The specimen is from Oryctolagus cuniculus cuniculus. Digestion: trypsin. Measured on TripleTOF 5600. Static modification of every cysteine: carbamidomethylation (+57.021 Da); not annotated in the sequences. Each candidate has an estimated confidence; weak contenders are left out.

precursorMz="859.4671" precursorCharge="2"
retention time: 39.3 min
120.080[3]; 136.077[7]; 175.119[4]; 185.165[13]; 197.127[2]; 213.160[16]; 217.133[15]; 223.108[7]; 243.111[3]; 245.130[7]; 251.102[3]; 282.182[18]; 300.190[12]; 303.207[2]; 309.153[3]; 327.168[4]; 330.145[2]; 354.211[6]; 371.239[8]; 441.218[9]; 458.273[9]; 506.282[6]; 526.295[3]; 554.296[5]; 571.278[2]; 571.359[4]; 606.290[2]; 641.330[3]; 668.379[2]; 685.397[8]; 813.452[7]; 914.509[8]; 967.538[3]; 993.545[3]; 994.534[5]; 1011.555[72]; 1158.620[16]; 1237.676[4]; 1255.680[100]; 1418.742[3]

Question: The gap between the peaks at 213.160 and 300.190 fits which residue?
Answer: The peaks are 87.030 apart, matching serine (S) with residue mass 87.032.

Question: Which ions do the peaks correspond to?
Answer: {"175.119": "y1", "371.239": "y3", "458.273": "y4", "571.359": "y5", "685.397": "y6", "813.452": "y7", "914.509": "y8", "1011.555": "y9", "506.282": "y9 2+", "1158.620": "y10", "1255.680": "y11", "1418.742": "y12", "213.160": "b2", "300.190": "b3", "354.211": "y3-NH3", "668.379": "y6-NH3", "993.545": "y9-H2O", "994.534": "y9-NH3", "1237.676": "y11-H2O", "282.182": "b3-H2O", "185.165": "a2", "197.127": "internal-PV", "217.133": "internal-PF-CO", "223.108": "internal-SY-CO", "245.130": "internal-PF", "251.102": "internal-SY", "309.153": "internal-PTQ-H2O", "327.168": "internal-PTQ", "554.296": "internal-PTQNL", "120.080": "immonium F", "136.077": "immonium Y"}

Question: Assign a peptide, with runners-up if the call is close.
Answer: IVSYPFPTQNLSPVR [99%]

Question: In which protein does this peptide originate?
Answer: Matrix metallopeptidase 7 (MMP7, G1T972), residues 116 to 130.